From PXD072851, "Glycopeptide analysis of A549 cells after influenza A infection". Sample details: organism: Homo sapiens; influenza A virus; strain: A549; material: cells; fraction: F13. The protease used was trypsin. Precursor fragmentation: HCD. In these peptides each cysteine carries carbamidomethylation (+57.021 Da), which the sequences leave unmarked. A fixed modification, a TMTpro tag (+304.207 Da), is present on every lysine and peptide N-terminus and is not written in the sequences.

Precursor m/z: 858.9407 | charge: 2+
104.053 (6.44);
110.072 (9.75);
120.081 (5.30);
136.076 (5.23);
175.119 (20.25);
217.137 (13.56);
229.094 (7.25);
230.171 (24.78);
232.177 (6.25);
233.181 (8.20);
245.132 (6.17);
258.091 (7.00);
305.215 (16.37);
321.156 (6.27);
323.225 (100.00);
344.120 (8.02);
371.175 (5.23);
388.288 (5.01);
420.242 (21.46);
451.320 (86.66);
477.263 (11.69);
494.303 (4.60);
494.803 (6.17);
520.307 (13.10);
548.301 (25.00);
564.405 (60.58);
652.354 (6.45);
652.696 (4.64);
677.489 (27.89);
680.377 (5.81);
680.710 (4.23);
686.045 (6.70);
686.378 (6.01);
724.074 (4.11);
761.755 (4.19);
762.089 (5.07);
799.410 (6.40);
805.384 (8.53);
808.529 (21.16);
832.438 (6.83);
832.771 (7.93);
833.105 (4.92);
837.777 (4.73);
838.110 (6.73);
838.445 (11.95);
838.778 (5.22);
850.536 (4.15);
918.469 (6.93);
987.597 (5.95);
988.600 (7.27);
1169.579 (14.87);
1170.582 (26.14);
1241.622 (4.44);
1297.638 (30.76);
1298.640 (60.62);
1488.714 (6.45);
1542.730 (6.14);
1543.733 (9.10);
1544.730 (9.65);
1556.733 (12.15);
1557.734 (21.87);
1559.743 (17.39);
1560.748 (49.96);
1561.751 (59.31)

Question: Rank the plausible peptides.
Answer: DGAPCIFGGTVYR [very high]

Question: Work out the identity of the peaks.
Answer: {"imm(F)": 120.08, "imm(Y)": 136.08, "y1+": 175.12, "cleaved tag": 305.22, "y2-NH3+": 321.16, "b1+": 420.24, "b2+": 477.26, "a3+": 520.31, "b3+": 548.30, "y7+": 799.41, "b5+": 805.38, "b6+": 918.47, "y10+": 1169.58, "y12+": 1297.64}

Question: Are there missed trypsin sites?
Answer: It has none.

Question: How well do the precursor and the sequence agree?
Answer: The computed m/z is 858.9386; the error is therefore +2.5 ppm.